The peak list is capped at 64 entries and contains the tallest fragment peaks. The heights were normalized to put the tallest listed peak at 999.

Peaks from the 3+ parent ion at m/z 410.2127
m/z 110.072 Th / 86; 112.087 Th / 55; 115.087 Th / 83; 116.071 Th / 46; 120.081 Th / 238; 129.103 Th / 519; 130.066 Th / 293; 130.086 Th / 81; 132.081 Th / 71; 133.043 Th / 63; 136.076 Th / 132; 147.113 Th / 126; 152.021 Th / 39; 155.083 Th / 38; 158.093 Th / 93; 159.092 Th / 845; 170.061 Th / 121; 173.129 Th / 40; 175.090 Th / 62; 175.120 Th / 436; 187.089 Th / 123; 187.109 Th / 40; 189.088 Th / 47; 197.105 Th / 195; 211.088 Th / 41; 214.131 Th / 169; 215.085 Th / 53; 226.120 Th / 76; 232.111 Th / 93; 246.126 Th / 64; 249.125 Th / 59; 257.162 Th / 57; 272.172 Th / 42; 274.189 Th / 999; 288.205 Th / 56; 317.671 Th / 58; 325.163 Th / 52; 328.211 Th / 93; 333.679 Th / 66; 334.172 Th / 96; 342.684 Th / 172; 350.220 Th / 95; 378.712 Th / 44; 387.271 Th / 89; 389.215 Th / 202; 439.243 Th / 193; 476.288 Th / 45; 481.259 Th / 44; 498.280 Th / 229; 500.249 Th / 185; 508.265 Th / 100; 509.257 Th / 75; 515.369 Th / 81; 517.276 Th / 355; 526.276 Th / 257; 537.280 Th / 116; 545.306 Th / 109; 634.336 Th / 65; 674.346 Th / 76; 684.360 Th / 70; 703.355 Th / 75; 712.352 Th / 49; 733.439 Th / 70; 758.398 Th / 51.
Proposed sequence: GRPQSWQDVR
Est. probability: 99%
PTMs: none
Molecular formula: C52H81N19O16
Precursor mass error: +4.4 ppm
Intensity explained: 53%
Bond coverage: 7 of 9
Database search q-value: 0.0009
Species: Homo sapiens
Neutral mass: 1227.616 Da
Cleavage: one end was not made by the enzyme
Peaks accounted for:
* 175.12 = y1
* 274.19 = y2
* 389.22 = y3
* 517.28 = y4
* 703.36 = y5
* 214.13 = b2
* 439.24 = b4
* 526.28 = b5
* 712.35 = b6
* 158.09 = y1-NH3
* 257.16 = y2-NH3
* 500.25 = y4-NH3
* 197.11 = b2-NH3
* 508.27 = b5-H2O
* 498.28 = a5
* 684.36 = a6
* 226.12 = internal-PQ
* 112.09 = imm. R-NH3
* 159.09 = imm. W

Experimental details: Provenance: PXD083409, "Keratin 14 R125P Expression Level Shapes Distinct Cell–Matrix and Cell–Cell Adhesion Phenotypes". Sample from Homo sapiens. The study asks how the expression level of the dominant keratin 14 R125P mutation, which causes epidermolysis bullosa simplex, reshapes the adhesome and matrisome. Integrin adhesion complexes were isolated from isogenic human keratinocyte lines expressing defined ratios of wild-type and mutant K14 and quantified by label-free spectral-count proteomics. Sample details: material: integrin adhesion complexes from keratinocytes; time: 72 h culture; extract: DTBP-crosslinked integrin adhesion complex isolation, in-gel trypsin digestion. Protease used: trypsin. MS/MS acquired on Q Exactive HF.